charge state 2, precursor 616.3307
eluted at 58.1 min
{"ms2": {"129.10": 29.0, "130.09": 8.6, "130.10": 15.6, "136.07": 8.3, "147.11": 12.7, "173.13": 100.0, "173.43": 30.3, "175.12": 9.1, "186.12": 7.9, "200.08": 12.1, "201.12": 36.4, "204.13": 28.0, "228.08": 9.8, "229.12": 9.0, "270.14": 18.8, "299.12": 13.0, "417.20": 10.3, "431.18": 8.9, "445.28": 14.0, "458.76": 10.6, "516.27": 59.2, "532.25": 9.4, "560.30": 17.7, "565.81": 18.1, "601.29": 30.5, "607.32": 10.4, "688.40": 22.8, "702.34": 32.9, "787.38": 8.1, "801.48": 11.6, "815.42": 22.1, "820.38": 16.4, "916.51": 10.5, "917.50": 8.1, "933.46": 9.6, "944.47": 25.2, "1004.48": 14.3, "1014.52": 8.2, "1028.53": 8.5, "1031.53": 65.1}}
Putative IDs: {"TVDDLKDLQGK": "99%"}
Molecular formula: C52H90N14O20; Calculated mass: 1230.6456 Da; Cleavages seen: 9 of 10; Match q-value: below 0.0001; Measured neutral mass: 1230.647 Da
Fragment matches: y1-H2O (129.10), y1-NH3 (130.09), y1 (147.11), a2 (173.13), y2-H2O (186.12), b2 (201.12), y2 (204.13), internal DL (229.12), b4 (431.18), y4 (445.28), y8++ (458.76), y9++ (516.27), y5 (560.30), y10++ (565.81), precursor-H2O++ (607.32), y6 (688.40), b7 (787.38), y7 (801.48), y8 (916.51), y9-NH3 (1014.52), b9 (1028.53), y9 (1031.53)

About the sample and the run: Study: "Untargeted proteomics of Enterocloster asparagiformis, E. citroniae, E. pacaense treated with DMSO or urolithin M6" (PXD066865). Cleaved with trypsin. Mass spectrometer used: Orbitrap Fusion.